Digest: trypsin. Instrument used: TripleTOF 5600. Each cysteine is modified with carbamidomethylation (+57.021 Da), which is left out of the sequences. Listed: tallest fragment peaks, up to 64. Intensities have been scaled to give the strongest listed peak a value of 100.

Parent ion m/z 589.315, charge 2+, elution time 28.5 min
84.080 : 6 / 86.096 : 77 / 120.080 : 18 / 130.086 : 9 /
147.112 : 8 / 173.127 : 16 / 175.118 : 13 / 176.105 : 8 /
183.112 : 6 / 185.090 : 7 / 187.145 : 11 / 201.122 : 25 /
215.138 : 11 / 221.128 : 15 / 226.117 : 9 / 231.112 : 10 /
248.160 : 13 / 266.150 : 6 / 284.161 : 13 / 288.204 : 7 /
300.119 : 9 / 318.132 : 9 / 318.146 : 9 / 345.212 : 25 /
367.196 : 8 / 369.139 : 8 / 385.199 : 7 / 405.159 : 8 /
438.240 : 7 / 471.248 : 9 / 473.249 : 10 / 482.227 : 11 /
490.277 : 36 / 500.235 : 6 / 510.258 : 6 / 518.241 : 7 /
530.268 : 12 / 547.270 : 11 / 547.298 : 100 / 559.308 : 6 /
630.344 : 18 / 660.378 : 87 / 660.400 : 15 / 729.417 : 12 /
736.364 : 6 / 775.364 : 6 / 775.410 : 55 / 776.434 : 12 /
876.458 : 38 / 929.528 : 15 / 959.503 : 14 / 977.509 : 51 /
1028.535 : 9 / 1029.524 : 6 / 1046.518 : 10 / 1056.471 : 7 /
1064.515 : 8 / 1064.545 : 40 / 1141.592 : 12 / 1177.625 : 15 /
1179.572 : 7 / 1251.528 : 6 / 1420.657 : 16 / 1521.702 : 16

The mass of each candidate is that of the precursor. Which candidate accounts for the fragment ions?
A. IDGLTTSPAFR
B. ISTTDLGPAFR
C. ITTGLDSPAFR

Choose B, ISTTDLGPAFR. Ion types: b and y; matched: 3 for A, 10 for B and 4 for C.

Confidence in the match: very strong, 99%
What each peak is: 547.298 (y5), 660.378 (y6), 86.096 (imm L/I), 775.410 (y7), 977.509 (y9), 1064.545 (y10), 876.458 (y8), 490.277 (y4), 201.122 (b2), 120.080 (imm F), 173.127 (a2), 1177.625 (precursor), 959.503 (y9-H2O), 284.161 (b3-H2O), 175.118 (y1), 530.268 (y5-NH3), 473.249 (y4-NH3), 1046.518 (y10-H2O), 226.117 (int. GPA), 318.132 (int. TTD), 300.119 (int. TTD-H2O), 405.159 (int. STTD), 518.241 (b5), 500.235 (b5-H2O), 183.112 (b2-H2O)